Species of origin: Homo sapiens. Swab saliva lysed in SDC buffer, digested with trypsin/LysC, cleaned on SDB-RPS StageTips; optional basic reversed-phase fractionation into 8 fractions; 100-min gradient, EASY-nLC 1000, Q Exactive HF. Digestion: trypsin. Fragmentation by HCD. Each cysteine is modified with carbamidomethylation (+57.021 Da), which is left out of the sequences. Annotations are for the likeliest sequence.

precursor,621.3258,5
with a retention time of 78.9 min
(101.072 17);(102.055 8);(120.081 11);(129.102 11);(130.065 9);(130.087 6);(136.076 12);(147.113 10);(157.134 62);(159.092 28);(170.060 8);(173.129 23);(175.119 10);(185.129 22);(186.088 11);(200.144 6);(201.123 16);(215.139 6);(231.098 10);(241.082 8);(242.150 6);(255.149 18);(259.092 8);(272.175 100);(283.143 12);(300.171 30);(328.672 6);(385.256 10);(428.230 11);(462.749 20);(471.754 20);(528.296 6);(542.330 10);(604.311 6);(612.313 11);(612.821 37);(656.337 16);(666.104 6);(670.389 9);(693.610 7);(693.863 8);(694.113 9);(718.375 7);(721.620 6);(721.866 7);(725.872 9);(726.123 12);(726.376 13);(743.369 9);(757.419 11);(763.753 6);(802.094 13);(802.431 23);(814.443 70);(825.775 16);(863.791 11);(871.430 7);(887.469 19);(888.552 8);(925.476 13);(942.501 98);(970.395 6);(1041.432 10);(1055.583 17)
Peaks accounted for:
101.072	immonium Q
102.055	immonium E
157.134	a2
159.092	immonium W
175.119	y1
185.129	b2
328.672	y6^2
656.337	y6
718.375	y12^2
743.369	y7
763.753	y19^3
802.094	y20^3
802.431	y20^3 iso1
825.775	y21^3
863.791	y22^3
871.430	y8
887.469	y23^3
Possible sequences:
#1 ALEEANADLEVKIRDWHLKQSPASPER | 90%
PTMs: none
Chemical formula: C135H216N40O44
Backbone bonds with an ion: 11 of 26
Protein's organism: Homo sapiens
Observed mass: 3101.593 Da
Order not fixed by the main ion series: A1-L2, L9-D15, W16-K19, P22-E26